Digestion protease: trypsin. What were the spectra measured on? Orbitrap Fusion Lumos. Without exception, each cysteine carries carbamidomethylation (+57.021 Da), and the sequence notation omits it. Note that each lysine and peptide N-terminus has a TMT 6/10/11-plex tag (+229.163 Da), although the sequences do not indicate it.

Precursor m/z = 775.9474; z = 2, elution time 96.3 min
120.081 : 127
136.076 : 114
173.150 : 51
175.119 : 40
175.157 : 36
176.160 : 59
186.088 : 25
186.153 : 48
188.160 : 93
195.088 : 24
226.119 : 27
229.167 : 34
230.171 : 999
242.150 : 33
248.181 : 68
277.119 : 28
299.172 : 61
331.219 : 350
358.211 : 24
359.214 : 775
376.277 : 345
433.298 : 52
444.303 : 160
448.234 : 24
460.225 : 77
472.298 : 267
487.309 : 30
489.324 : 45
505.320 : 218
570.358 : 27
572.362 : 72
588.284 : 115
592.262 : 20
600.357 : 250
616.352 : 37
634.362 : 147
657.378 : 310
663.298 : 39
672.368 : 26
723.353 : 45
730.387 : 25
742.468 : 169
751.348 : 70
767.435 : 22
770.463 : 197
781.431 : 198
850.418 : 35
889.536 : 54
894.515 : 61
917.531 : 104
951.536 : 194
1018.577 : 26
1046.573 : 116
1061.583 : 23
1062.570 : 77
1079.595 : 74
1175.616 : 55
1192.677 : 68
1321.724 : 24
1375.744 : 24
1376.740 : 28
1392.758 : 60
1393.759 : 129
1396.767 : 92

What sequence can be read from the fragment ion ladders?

Precursor m/z 775.9474, charge 2+, neutral mass 1549.880 Da.

The y series is read from the C-terminus and starts from water plus a proton (19.018):
y1 376.277: +357.259 = K(+229.16)
y2 505.320: +129.043 = E
y3 634.362: +129.042 = E
y4 781.431: +147.069 = F
y5 894.515: +113.084 = L/I
y6 951.536: +57.021 = G
y7 1079.595: +128.059 = Q
y8 1192.677: +113.082 = L/I
From the last y ion to the whole peptide (MH+): 358.21 = E with the terminal +229.16

b ladder, read from the N-terminal end, beginning with a proton (1.007):
b1 359.214: +358.207 = E with the terminal +229.16
b2 472.298: +113.084 = L/I
b3 600.357: +128.059 = Q
b4 657.378: +57.021 = G
b5 770.463: +113.085 = L/I
b6 917.531: +147.068 = F
b7 1046.573: +129.042 = E
b8 1175.616: +129.043 = E
Spacing between the final b ion and MH+ minus water: 357.26 = K(+229.16)

Spectrum assigned to EIQGLFEEK (calc. 1549.876 Da). The masses do not tell L from I, so that choice is not read from the ladders.

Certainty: 99%
Peak labels: 376.277 y1 | 505.320 y2 | 634.362 y3 | 781.431 y4 | 894.515 y5 | 951.536 y6 | 1079.595 y7 | 1192.677 y8 | 359.214 b1 | 472.298 b2 | 600.357 b3 | 657.378 b4 | 770.463 b5 | 917.531 b6 | 1046.573 b7 | 1175.616 b8 | 487.309 y2-H2O | 616.352 y3-H2O | 1061.583 y7-H2O | 1062.570 y7-NH3 | 331.219 a1 | 444.303 a2 | 572.362 a3 | 742.468 a5 | 889.536 a6 | 1018.577 a7 | 767.435 precursor-NH3++ | 186.088 internal-QG | 242.150 internal-IQ | 277.119 internal-FE | 299.172 internal-IQG | 120.081 immonium F | 230.171 intact tag
Another precursor seems to contribute: DDQYVPQCDDLGHFIPLQCHGK, 4+, precursor 775.88. Ions: 433.298 y2 | 460.225 b2 | 570.358 y3 | 588.284 b3 | 730.387 y4 | 751.348 b4 | 850.418 b5